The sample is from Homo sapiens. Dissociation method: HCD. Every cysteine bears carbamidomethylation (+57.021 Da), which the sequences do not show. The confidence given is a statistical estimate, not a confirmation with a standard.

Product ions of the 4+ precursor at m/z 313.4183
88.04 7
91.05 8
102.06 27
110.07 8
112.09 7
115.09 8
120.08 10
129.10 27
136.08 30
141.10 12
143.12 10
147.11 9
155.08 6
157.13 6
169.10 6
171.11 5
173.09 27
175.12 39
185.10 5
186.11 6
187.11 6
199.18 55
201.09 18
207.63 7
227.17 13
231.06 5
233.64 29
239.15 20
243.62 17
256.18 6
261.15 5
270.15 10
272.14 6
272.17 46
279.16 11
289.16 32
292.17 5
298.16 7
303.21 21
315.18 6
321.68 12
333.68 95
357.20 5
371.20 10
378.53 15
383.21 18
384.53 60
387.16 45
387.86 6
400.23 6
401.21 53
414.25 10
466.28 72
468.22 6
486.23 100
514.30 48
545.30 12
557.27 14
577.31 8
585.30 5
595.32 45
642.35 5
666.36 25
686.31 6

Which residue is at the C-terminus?
R = arginine.

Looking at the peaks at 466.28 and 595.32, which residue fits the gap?
Between the peaks lies a gap of 129.04, matching glutamate (E), for which the residue mass is 129.04.

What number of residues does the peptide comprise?
Residue count: 10.

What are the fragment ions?
y1 = 175.12, y2 = 303.21, y3 = 466.28, y3 2+ = 233.64, y4 = 595.32, y4 2+ = 298.16, y5 = 666.36, y5 2+ = 333.68, y6 2+ = 383.21, y9 3+ = 384.53, b2 = 256.18, b3 = 371.20, b3 2+ = 186.11, b4 = 486.23, b4 2+ = 243.62, b5 = 585.30, y4-H2O = 577.31, y4-H2O 2+ = 289.16, b2-NH3 = 239.15, b2-NH3 2+ = 120.08, b4-H2O = 468.22, int VA-CO = 143.12, int VA = 171.11, int AE-CO = 173.09, int AE = 201.09, int DD = 231.06, int RD = 272.14, int YK = 292.17, int RDD = 387.16, imm. D = 88.04, imm. E = 102.06, imm. R-NH3 = 112.09, imm. Y = 136.08

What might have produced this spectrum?
* VRDDVAEYKR 0.99

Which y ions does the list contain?
y1, y2, y3, y4, y5, y6 and y9.

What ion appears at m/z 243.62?
Ion b4 2+ is the peak at m/z 243.62: the first 4 residues (VRDD), charge 2+.

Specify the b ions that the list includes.
b2, b3, b4 and b5.